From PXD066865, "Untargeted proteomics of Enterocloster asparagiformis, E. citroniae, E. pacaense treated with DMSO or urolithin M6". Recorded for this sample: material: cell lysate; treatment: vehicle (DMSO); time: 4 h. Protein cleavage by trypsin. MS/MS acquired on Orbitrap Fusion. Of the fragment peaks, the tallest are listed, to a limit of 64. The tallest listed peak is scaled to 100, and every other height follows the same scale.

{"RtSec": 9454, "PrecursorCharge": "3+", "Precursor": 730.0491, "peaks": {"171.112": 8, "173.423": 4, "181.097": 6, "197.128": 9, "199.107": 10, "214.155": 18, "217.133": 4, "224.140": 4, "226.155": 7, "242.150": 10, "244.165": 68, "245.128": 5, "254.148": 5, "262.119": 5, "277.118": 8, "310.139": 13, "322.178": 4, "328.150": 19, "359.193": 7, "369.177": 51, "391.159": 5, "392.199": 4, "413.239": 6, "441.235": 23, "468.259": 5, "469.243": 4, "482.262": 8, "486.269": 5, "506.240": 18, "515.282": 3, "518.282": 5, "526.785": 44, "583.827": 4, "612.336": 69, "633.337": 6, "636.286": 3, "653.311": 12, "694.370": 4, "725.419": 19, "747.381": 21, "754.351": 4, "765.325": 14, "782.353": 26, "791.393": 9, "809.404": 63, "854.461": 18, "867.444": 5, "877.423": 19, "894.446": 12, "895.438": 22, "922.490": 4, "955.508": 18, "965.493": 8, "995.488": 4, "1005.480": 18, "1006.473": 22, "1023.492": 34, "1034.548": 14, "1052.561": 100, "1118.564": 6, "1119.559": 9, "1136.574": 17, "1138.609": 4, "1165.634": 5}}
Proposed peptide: QLPFFNFEIPTELPGVDPK
Estimated probability: 0.99
Next best: none in contention
Mods: none; Elemental formula: C105H154N22O29; Monoisotopic mass: 2187.1252 Da; Matched intensity: 83%; Bond coverage: 14 of 18; Species: [Clostridium] asparagiforme; Order not shown by the fragments: Q1-L2, P3-F4, G15-V16, P18-K19
Fragment annotation: 244.165 [y2], 359.193 [y3], 515.282 [y5], 612.336 [y6], 725.419 [y7], 854.461 [y8], 955.508 [y9], 1052.561 [y10], 526.785 [y10^2+], 1165.634 [y11], 242.150 [b2], 486.269 [b4], 633.337 [b5], 747.381 [b6], 894.446 [b7], 1023.492 [b8], 1136.574 [b9], 226.155 [y2-H2O], 441.235 [y4-NH3], 1034.548 [y10-H2O], 965.493 [y17-NH3^2+], 224.140 [b2-H2O], 322.178 [b3-NH3], 468.259 [b4-H2O], 469.243 [b4-NH3], 877.423 [b7-NH3], 1005.480 [b8-H2O], 1006.473 [b8-NH3], 1118.564 [b9-H2O], 1119.559 [b9-NH3], 214.155 [a2], 171.112 [int PT-CO], 181.097 [int PT-H2O], 199.107 [int PT], 217.133 [int PF-CO], 245.128 [int PF], 254.148 [int PGV], 262.119 [int FN], 277.118 [int FE], 310.139 [int PTE-H2O], 328.150 [int PTE], 369.177 [int PGVD], 391.159 [int NFE], 392.199 [int PFF], 506.240 [int PFFN], 653.311 [int PFFNF], 782.353 [int PFFNFE]